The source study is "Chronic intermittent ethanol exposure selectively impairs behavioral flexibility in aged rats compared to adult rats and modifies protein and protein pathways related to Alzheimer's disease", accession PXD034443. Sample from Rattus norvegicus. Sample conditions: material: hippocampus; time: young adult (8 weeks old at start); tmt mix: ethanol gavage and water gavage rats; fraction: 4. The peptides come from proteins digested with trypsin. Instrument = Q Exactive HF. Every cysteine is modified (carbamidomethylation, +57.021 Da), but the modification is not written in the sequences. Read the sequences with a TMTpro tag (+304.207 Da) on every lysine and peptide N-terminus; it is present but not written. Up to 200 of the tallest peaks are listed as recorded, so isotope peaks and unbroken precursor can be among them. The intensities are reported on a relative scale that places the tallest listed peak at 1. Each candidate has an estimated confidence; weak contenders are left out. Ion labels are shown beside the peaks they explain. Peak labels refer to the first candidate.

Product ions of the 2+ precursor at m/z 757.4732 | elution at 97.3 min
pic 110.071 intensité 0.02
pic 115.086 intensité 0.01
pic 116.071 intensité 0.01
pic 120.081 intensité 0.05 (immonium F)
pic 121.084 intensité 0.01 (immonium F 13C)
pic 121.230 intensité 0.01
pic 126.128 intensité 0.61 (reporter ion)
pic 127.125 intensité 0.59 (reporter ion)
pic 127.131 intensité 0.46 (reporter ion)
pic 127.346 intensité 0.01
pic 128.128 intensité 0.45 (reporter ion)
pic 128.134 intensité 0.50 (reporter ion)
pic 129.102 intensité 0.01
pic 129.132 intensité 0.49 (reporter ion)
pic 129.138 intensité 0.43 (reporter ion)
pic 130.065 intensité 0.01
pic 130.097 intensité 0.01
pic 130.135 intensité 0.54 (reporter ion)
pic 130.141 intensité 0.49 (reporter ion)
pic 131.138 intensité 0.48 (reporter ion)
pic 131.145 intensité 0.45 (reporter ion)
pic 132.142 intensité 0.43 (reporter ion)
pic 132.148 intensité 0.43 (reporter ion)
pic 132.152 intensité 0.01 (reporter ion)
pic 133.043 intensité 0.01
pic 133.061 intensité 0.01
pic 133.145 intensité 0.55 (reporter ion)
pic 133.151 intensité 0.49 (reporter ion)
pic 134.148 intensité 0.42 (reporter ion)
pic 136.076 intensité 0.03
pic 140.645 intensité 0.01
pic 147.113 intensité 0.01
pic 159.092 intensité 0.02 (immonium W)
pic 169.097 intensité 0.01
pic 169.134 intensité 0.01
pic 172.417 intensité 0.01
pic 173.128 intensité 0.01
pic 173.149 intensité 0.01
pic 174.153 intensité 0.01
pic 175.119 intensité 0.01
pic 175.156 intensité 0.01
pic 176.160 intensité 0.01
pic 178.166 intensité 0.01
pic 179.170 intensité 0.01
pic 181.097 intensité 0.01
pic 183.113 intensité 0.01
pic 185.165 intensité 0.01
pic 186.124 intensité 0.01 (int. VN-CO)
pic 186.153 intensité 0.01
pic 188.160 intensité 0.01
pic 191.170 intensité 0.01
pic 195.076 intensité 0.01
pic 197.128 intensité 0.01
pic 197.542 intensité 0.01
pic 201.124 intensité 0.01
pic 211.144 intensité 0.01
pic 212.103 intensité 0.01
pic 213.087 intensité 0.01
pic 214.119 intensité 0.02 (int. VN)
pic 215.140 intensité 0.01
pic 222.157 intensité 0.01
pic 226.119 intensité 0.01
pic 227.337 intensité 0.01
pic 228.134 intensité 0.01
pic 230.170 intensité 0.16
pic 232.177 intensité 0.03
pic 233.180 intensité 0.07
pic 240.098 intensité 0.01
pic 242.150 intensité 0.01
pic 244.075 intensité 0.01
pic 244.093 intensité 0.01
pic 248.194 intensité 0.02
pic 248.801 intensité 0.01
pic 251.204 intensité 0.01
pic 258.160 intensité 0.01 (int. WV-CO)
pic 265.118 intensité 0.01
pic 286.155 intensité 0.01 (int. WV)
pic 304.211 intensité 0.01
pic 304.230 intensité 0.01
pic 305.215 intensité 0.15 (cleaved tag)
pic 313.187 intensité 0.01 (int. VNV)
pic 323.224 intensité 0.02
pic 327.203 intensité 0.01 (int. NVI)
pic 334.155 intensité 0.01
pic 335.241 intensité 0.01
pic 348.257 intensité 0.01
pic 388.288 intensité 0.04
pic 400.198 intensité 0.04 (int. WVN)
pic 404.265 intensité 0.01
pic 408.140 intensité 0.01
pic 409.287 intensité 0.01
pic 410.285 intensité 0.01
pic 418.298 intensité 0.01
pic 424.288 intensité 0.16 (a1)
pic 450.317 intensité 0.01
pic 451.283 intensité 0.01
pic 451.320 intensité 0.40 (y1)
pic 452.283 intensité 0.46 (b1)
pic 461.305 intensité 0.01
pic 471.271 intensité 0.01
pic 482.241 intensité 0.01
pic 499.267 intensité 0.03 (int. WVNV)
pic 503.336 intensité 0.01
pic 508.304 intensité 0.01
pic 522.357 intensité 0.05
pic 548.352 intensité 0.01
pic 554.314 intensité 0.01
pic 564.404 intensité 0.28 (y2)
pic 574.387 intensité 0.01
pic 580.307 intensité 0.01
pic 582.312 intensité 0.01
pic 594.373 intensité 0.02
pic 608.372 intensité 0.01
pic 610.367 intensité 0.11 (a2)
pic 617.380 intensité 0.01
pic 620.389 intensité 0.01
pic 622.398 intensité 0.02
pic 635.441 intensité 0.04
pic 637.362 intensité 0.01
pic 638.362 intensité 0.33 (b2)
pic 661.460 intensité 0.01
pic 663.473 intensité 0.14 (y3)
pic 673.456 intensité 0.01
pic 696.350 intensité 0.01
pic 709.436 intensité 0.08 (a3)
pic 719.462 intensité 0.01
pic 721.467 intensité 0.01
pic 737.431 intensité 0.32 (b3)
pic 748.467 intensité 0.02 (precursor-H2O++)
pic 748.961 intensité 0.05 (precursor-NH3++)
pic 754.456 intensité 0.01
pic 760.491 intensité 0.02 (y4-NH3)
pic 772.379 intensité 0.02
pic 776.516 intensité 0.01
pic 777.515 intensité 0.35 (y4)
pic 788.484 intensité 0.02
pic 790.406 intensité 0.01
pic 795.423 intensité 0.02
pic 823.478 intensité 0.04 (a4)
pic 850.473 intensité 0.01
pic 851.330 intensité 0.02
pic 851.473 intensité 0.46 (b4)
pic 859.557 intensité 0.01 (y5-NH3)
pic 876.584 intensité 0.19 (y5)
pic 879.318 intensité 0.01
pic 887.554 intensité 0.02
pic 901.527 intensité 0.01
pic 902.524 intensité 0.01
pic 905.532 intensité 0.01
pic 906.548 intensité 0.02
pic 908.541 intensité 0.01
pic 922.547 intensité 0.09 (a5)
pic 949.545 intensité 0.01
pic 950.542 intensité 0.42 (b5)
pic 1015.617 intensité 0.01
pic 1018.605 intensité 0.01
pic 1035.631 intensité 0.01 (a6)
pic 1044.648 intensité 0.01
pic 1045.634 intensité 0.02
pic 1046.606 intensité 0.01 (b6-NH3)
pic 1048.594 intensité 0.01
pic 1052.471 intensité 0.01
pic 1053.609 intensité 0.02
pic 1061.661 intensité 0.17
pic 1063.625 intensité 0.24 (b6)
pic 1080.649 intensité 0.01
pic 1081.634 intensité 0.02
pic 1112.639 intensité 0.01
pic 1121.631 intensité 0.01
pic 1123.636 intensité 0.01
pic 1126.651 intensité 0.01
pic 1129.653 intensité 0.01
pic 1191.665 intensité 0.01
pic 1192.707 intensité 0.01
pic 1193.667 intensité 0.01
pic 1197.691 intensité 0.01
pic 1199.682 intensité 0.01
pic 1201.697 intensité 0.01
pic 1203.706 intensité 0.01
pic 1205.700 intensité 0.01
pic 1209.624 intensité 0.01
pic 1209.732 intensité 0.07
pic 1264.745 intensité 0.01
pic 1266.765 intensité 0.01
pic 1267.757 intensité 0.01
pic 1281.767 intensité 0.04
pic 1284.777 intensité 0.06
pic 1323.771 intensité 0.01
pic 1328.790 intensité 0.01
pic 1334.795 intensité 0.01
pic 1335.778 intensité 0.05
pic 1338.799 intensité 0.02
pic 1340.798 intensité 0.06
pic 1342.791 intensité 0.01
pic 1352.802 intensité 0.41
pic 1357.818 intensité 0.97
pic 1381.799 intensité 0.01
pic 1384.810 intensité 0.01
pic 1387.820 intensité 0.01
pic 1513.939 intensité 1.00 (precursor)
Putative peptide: FWVNVIK 99%
Modifications: only the fixed ones | Monoisotopic mass: 1512.9314 Da | Mass error: +0.3 ppm | Bond coverage: 6 of 6 | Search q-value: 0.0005 | Stretches of unproven order: none